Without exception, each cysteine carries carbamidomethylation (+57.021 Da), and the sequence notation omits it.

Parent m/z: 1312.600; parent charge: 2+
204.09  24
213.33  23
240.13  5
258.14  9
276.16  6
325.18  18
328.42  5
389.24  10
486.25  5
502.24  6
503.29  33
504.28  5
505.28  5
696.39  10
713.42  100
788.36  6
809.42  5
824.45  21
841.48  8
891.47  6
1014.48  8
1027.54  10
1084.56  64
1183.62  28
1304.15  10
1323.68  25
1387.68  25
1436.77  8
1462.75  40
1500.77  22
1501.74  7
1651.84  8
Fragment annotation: {"276.16": "y2", "389.24": "y3", "503.29": "y4", "713.42": "y6", "841.48": "y7", "1027.54": "y9", "1084.56": "y10", "1183.62": "y11", "1387.68": "y13", "1500.77": "y14", "258.14": "y2-H2O", "486.25": "y4-NH3", "696.39": "y6-NH3", "824.45": "y7-NH3", "1436.77": "y14-CH4SO", "325.18": "int. PLN"}
Interpretation: FQNGMGCNSQLGM(+15.99)VGGEQPLNLEK, strong
Modified residues: oxidation on M13
Chemical formula: C108H174N32O38S3
Theoretical neutral mass: 2623.1829 Da
Share of listed intensity explained: 67%
Cleavages seen: 10 of 23
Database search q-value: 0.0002
Species: Dreissena polymorpha
Residues whose order the peaks leave open: F1-Q10, G12-M13, G16-E17, P19-L20, E23-K24

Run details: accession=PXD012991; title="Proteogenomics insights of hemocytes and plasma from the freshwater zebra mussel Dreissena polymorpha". Organism of origin: Dreissena polymorpha. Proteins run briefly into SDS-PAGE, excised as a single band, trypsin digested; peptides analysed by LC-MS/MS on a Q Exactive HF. Peptides were generated by digestion with trypsin.